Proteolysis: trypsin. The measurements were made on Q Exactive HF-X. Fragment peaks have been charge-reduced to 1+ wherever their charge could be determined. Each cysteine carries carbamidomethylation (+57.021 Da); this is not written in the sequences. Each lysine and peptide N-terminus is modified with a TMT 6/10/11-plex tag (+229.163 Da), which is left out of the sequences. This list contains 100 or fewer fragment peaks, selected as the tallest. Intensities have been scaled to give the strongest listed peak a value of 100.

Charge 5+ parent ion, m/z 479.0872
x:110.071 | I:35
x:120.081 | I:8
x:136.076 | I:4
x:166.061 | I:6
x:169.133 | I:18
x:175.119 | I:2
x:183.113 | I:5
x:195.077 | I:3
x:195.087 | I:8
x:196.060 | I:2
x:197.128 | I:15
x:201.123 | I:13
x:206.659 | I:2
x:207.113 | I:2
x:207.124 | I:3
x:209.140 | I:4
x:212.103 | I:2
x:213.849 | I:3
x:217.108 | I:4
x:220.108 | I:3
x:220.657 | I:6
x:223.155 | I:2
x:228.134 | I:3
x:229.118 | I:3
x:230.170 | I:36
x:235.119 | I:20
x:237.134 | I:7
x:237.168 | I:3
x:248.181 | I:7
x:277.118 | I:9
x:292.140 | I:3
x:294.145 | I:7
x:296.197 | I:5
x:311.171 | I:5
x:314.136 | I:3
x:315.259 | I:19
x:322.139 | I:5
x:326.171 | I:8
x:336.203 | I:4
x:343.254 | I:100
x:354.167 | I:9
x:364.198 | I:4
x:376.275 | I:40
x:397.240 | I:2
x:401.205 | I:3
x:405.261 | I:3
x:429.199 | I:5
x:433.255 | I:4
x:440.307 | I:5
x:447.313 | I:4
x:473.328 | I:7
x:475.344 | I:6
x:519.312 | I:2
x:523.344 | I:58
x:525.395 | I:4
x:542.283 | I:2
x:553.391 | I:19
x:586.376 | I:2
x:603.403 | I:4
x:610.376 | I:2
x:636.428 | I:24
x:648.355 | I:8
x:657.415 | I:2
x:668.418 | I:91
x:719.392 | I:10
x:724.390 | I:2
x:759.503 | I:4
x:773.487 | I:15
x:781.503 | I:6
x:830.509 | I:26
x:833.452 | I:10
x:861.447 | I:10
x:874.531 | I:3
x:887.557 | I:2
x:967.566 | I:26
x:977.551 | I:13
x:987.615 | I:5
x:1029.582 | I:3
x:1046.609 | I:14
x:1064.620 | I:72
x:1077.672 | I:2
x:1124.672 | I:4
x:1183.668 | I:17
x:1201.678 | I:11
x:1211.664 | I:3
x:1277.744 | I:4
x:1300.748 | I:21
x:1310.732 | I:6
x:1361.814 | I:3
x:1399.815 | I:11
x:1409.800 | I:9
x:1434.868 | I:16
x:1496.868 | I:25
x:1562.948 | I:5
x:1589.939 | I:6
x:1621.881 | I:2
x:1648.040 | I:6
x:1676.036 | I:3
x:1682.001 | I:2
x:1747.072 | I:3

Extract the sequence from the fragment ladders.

The precursor at m/z 479.0872, charge 5+, has a neutral mass of 2390.400 Da.

Reading from the C-terminal end, the y series starts at water plus a proton (19.018):
y1 376.275: +357.257 = K(+229.16)
y2 523.344: +147.069 = F
y3 636.428: +113.084 = L/I
y4 773.487: +137.059 = H
y5 830.509: +57.022 = G
y6 967.566: +137.057 = H
y7 1064.620: +97.054 = P
y8 1201.678: +137.058 = H
y9 1300.748: +99.070 = V
y10 1399.815: +99.067 = V
y11 1496.868: +97.053 = P
End of the y ladder to MH+: 894.54 = a gap (residues unknown)

b fragments, read from the N-terminus, starting with one proton (1.007):
b1 343.254: +342.247 = L/I with the terminal +229.16
b2 440.307: +97.053 = P
b3 553.391: +113.084 = L/I
b4 668.418: +115.027 = D
b5 781.503: +113.085 = L/I

b 781.503 plus y 1496.868 differs from the neutral mass plus two protons by 114.04 = N

The sequence assigned to this spectrum is LPLDINPVVHPHGHIFK, and its computed mass is 2390.399 Da. These steps cannot tell L from I.

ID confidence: confident
Marked peaks:
imm(H): 110.071
imm(F): 120.081
internal PV-28: 169.133
internal HG: 195.087
internal PV: 197.128
internal LD-28: 201.123
internal HP-28: 207.124
internal VH-28: 209.140
internal NP: 212.103
internal IN: 228.134
internal LD: 229.118
intact tag: 230.170
internal HP: 235.119
internal VH: 237.134
internal PHG: 292.140
internal PVV: 296.197
internal NPV: 311.171
a1: 315.259
internal PLD: 326.171
internal VVH: 336.203
b1: 343.254
y1: 376.275
internal HPHG: 429.199
internal PVVH: 433.255
b2: 440.307
y2: 523.344
a3: 525.395
internal PHGHI: 542.283
b3: 553.391
y3: 636.428
b4: 668.418
y4: 773.487
b5: 781.503
y5: 830.509
y6: 967.566
y7: 1064.620
y8: 1201.678
y9: 1300.748
y10: 1399.815
y11: 1496.868